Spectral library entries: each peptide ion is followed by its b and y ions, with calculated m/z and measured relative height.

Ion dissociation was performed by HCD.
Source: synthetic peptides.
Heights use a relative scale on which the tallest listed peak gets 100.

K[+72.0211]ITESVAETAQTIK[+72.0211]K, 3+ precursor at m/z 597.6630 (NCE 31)
147.113[100] (y1)
314.207[49] (b2)
347.229[45] (y2)
365.703[3] (b6^2+)
380.732[5] (y6^2+)
401.221[16] (b7^2+)
415.255[11] (b3)
460.313[21] (y3)
465.743[2] (b8^2+)
495.777[3] (y8^2+)
516.266[12] (b9^2+)
544.298[20] (b4)
551.785[2] (b10^2+)
561.361[25] (y4)
624.346[1] (y11^2+)
631.330[30] (b5)
689.419[30] (y5)
730.398[10] (b6)
739.391[17] (y13^2+)
760.456[37] (y6)
801.435[18] (b7)
861.504[38] (y7)
930.478[5] (b8)
990.547[8] (y8)
1031.526[1] (b9)
1061.584[6] (y9)
1331.669[1] (b12)

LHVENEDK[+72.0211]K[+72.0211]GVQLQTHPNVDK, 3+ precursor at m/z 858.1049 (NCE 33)
147.113[16] (y1)
240.134[3] (b4^2+)
251.150[95] (b2)
262.140[14] (y2)
350.219[32] (b3)
361.208[7] (y3)
475.251[6] (y4)
479.261[11] (b4)
572.304[100] (y5)
590.309[7] (y10^2+)
593.304[9] (b5)
647.817[10] (b10^2+)
668.354[7] (y12^2+)
697.352[3] (b11^2+)
709.363[22] (y6)
722.347[13] (b6)
768.412[5] (y13^2+)
810.410[19] (y7)
837.374[18] (b7)
925.984[6] (y15^2+)
938.469[17] (y8)
1037.490[39] (b8)
1047.527[5] (y17^2+)
1051.553[36] (y9)
1112.048[8] (y18^2+)
1161.582[12] (y19^2+)
1179.612[35] (y10)
1237.606[15] (b9)
1278.680[11] (y11)
1294.627[24] (b10)
1335.702[39] (y12)
1393.696[9] (b11)
1521.754[6] (b12)
1535.818[8] (y13)

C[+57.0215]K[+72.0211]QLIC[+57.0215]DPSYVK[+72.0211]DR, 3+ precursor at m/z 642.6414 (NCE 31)
175.119[100] (y1)
290.146[29] (y2)
295.169[4] (y4^2+)
438.209[1] (b6^2+)
468.743[27] (y7^2+)
489.213[2] (b3)
490.262[74] (y3)
589.330[61] (y4)
669.297[6] (b10^2+)
715.381[2] (b5)
752.394[28] (y5)
839.426[14] (y6)
936.479[29] (y7)
990.438[1] (b7)
1051.505[3] (y8)
1087.491[4] (b8)

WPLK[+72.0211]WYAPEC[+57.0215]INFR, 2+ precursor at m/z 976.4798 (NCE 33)
175.119[29] (y1)
284.139[42] (b2)
322.187[11] (y2)
397.223[100] (b3)
436.230[18] (y3)
549.314[10] (y4)
597.340[78] (b4)
622.311[3] (b9^2+)
783.419[12] (b5)
946.482[11] (b6)
1017.519[9] (b7)
1243.615[2] (b9)